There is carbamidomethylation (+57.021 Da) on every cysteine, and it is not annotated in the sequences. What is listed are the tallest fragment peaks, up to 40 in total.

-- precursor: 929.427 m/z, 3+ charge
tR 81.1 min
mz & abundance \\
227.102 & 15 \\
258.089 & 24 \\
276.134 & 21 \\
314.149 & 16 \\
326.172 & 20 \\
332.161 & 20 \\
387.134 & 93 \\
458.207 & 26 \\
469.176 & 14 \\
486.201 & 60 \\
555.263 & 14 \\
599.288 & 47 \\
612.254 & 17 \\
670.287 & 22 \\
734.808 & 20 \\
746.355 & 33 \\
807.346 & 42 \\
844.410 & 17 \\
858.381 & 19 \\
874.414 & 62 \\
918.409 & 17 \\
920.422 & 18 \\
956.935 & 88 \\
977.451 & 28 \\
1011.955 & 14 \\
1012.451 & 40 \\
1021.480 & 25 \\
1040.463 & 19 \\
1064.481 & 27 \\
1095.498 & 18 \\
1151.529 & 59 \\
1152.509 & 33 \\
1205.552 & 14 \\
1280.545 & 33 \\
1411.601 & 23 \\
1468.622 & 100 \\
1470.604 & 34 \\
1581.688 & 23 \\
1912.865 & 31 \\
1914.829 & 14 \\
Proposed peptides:
  CPEVLFQPSFIGMESSGIHDCTFK (99%)
Mods: only the fixed ones | Molecular formula: C123H184N30O38S3 | Calculated mass: 2785.2550 Da | Share of listed intensity explained: 82% | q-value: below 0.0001 | Organism: Ectocarpus siliculosus | Observed mass: 2785.259 Da
Assigned peaks:
- 227.102: internal PE
- 258.089: b2
- 276.134: internal FQ
- 314.149: internal PSF-H2O
- 326.172: internal PEV
- 332.161: internal PSF
- 387.134: b3
- 458.207: a4
- 486.201: b4
- 555.263: y4
- 599.288: b5
- 670.287: y5
- 734.808: y13^2
- 746.355: b6
- 807.346: y6
- 874.414: b7
- 920.422: y7
- 956.935: y17^2
- 977.451: y8
- 1011.955: y18-H2O^2
- 1012.451: y18-NH3^2
- 1064.481: y9
- 1151.529: y10
- 1205.552: b10
- 1280.545: y11
- 1411.601: y12
- 1468.622: y13
- 1581.688: y14
- 1912.865: y17

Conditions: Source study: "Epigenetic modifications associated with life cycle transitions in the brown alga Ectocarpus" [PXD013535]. Sample: Ectocarpus siliculosus. Experimental condition: strain: Ec32; material: histones from isolated nuclei; extract: acid-extracted histones, SDS-PAGE gel band, protease digest. The peptides result from digestion with trypsin. Acquired on Q Exactive HF-X with HCD.